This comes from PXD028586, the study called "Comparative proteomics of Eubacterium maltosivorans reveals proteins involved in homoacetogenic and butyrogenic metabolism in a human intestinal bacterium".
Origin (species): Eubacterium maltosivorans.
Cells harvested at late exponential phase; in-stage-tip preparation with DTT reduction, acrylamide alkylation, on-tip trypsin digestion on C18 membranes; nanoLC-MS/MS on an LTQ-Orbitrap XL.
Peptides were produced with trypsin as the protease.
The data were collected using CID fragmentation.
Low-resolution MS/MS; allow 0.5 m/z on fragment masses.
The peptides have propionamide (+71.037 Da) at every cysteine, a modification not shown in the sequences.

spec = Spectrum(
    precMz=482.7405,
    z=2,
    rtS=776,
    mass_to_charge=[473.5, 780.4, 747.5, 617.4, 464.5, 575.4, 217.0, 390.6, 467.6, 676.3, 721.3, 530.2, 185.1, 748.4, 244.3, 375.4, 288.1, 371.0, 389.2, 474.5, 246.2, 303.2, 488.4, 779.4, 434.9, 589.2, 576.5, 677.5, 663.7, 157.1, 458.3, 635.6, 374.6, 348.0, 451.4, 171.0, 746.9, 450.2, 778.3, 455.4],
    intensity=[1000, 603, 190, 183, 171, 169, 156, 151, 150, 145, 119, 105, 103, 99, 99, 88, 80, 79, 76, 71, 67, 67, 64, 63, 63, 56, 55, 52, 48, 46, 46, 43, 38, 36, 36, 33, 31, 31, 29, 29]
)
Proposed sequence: ALYSGNDPK, 99%
Chemical formula: C42H65N11O15
Theoretical neutral mass: 963.4662 Da
Explained intensity: 31%
Protein match: 3-oxoacyl-[acyl-carrier-protein] synthase 2 (fabF, A0A4P9C408)
Protein positions: 206-214
Protein's organism: Eubacterium maltosivorans
Observed mass: 963.466 Da
Explained peaks: {"244.3": "y2", "530.2": "y5", "617.4": "y6", "780.4": "y7", "390.6": "y7^2", "185.1": "b2", "721.3": "b7", "455.4": "y4-H2O", "589.2": "b6-NH3", "157.1": "a2"}